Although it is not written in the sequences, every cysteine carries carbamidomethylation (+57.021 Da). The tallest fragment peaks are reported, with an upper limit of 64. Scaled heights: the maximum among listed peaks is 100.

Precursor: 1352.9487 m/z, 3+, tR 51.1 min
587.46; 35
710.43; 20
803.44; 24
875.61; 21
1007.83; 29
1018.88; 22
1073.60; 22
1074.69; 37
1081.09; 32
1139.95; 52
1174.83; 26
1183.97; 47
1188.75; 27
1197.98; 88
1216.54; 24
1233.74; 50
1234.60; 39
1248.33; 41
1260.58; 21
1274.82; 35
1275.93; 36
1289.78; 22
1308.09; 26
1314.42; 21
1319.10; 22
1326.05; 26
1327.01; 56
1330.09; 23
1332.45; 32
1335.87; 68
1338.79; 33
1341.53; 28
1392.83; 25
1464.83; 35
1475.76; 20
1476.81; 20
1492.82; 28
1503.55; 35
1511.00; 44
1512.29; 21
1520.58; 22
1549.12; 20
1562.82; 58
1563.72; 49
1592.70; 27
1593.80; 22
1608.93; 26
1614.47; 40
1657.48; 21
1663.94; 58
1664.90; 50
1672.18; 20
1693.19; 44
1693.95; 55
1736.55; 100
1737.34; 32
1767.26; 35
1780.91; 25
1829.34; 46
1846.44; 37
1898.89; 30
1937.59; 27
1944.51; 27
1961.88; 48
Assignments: 587.46 is y5+, 803.44 is y7+ +TD, 1073.60 is y10+ +AQA, 1274.82 is y12+ +SN, 1475.76 is y14+ +NS, 1562.82 is y15+ +S, 1663.94 is y16+ +T, 1139.95 is y21++, 1233.74 is y23++ +TS, 1326.05 is y25++ +NA, 1693.19 is y33++, 1197.98 is b24++, 1248.33 is b25++ +T, 1592.70 is b32++, 1188.75 is b24-H2O++, 1492.82 is b30++ or a16+, 1476.81 is y14+ isotope, 1563.72 is y15+ isotope, 1664.90 is y16+ isotope
Top hit: K(+8)SGSTGFGTSVNTSSNATSK(+8)DESFTSNSSNAQATDSVSER(+10) [good, 90%]
Modified residues: a heavy SILAC label on K1, a heavy SILAC label on K20 and a heavy SILAC label on R40; Formula: C142[13C]18H256N42[15N]8O72; Monoisotopic mass: 4055.8274 Da; Explained intensity: 34%; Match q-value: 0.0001; Neutral mass: 4055.824 Da

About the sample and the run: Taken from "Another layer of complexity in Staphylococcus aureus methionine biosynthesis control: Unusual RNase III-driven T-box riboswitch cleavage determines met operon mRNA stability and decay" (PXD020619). The sample was prepared from Staphylococcus aureus subsp. aureus str. Newman. The proteins underwent trypsin digestion. Fragmentation by CID. The fragment scans are low resolution (about ±0.5 m/z).